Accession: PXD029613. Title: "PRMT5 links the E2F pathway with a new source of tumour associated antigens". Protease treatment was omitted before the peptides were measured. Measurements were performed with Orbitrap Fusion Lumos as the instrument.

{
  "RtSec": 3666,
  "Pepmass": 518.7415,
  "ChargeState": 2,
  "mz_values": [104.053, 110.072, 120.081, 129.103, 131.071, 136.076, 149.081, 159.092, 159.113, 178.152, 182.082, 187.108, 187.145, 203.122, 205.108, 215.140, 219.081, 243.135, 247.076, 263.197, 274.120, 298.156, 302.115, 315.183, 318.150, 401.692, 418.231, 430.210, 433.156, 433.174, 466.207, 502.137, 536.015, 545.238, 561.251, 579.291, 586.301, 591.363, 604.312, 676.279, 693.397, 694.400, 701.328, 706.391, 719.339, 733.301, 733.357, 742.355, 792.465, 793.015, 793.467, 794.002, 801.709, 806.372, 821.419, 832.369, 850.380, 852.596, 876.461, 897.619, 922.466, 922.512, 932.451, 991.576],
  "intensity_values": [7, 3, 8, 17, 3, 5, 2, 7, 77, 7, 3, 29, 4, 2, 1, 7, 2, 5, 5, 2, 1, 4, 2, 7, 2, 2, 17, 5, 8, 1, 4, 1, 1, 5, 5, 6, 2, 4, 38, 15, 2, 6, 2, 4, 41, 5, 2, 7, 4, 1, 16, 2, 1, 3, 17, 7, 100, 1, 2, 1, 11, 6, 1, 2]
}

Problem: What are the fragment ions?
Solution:
418.231 y4
604.312 y5
719.339 y6
850.380 y7
187.108 b2
318.150 b3
433.174 b4
586.301 y5-H2O
701.328 y6-H2O
832.369 y7-H2O
159.113 a2
219.081 int. MD-CO
247.076 int. MD
274.120 int. DW-CO
302.115 int. DW
315.183 int. WK
430.210 int. DWK
433.156 int. MDW
545.238 int. DWKD
561.251 int. MDWK
104.053 imm M
159.092 imm W

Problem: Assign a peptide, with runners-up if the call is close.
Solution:
* SVMDWKDGV (0.98)

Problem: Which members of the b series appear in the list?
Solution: b2, b3 and b4.

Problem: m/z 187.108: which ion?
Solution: That's b2 at m/z 187.108, in other words the first 2 residues (SV), charge 1+.

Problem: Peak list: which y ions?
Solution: y4, y5, y6 and y7.